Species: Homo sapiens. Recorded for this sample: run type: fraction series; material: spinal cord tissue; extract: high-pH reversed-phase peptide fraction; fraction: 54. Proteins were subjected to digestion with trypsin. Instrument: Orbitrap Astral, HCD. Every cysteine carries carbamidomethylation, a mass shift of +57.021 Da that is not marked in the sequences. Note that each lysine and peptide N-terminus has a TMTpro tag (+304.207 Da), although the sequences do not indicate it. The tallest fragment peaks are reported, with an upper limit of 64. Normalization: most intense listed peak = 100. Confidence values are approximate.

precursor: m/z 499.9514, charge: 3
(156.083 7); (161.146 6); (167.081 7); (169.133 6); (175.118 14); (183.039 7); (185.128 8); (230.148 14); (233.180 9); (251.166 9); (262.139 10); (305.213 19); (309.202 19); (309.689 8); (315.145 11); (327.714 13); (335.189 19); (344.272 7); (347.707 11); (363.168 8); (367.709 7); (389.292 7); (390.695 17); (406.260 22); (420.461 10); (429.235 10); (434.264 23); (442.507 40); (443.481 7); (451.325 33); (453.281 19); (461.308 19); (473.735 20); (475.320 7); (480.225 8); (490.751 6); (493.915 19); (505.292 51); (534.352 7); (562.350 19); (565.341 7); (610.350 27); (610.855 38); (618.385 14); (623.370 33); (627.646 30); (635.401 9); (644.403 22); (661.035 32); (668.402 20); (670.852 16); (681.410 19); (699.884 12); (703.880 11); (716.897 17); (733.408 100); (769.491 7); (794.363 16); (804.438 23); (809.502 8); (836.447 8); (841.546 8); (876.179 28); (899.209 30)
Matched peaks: 451.325 y1, 623.370 y3, 347.707 y4 2+, 434.264 b1, 505.292 b2, 618.385 b3, 733.408 b4, 804.438 b5, 406.260 a1, 305.213 whole tag
Match: EALDAAGDK
Reliability: very strong
Could also be: -
Modifications: only the fixed ones; Error: -0.5 ppm; Explained intensity: 30%; Backbone bonds with an ion: 7 of 8; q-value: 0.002; Protein match: Thioredoxin (TXN, P10599); Position in protein: 13-21; Species: Homo sapiens; Stretches of unproven order: G7-D8